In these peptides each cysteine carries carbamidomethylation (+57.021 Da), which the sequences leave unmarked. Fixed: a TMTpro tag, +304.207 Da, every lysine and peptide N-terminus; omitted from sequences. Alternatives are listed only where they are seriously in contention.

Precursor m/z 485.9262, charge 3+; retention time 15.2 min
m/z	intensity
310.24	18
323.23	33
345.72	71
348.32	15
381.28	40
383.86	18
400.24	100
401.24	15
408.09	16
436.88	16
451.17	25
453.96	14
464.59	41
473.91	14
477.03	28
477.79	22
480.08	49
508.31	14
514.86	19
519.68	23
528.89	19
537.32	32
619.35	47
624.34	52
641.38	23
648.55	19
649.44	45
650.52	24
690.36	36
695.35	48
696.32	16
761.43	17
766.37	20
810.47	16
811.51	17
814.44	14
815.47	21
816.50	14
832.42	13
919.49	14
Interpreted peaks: 348.32 -> y(6)++ | 381.28 -> b(5)++ | 383.86 -> y(7)++ | 400.24 -> y(3)+ | 401.24 -> y(3)+ isotope | 480.08 -> precursor-H2O+++ | 528.89 -> b(8)++ | 537.32 -> y(4)+ | 619.35 -> b(3)+ | 624.34 -> y(5)+ | 641.38 -> b(10)++ | 690.36 -> b(4)+ | 695.35 -> y(6)+ | 696.32 -> y(6)+ isotope | 761.43 -> b(5)+ | 766.37 -> y(7)+ | 814.44 -> b(6)-H2O+ | 815.47 -> b(6)-NH3+ | 832.42 -> b(6)+ | 919.49 -> b(7)+
Candidate: EGQAAASHPQR
Match confidence: high
PTMs: only the fixed ones
Chemical formula: C54[13C]7H99N19[15N]2O20
Mass error: +1.2 ppm
Intensity explained: 55%
Backbone bonds with an ion: 7 of 10
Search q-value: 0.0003
Neutral mass: 1454.757 Da

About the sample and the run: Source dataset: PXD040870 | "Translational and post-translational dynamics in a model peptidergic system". Sample from Rattus norvegicus. Conditions of this sample: strain: Sprague Dawley; material: supraoptic nucleus (neuronal cell bodies); group: treatments mixed within TMT plex: control and 48 h water deprivation; fraction: 13. The proteins underwent trypsin digestion. Instrument: Orbitrap Fusion Lumos (fragmentation by CID). Low-resolution MS/MS; allow 0.5 m/z on fragment masses.